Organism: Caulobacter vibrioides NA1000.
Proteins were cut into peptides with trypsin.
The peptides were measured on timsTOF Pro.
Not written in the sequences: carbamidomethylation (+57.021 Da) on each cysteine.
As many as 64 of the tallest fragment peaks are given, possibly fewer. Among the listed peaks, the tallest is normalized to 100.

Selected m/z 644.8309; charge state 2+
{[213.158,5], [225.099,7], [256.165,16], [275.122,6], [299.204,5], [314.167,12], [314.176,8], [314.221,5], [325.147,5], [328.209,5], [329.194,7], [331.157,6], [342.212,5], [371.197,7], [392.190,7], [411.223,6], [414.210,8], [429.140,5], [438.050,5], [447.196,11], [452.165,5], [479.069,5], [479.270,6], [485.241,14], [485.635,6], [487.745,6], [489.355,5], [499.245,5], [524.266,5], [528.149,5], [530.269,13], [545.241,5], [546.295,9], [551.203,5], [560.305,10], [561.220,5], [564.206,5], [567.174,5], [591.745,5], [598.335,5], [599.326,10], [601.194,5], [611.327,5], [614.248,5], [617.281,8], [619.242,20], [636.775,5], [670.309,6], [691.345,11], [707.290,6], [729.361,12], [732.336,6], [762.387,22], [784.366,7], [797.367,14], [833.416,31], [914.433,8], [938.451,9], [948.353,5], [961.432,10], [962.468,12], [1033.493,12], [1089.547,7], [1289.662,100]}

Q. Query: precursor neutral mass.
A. Take the m/z, subtract 1.00728, multiply what remains by 2, and you get 1287.647 Da.

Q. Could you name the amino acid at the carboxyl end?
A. Residue: glutamate (E).

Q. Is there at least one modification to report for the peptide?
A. Yes, it has deamidation on Q5.

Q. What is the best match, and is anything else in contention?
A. LAAAQ(deam)AAMANKVE [very high, 99%]

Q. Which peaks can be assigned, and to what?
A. 560.305 (y5), 691.345 (y6), 762.387 (y7), 833.416 (y8), 962.468 (y9), 1033.493 (y10), 256.165 (b3), 729.361 (b8), 914.433 (b10), 342.212 (int NKV)

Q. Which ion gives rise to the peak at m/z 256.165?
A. m/z 256.165 corresponds to b3, i.e. the first 3 residues (LAA), charge 1+.

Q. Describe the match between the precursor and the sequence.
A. The calculated m/z is 644.8319, so the error is -1.6 ppm.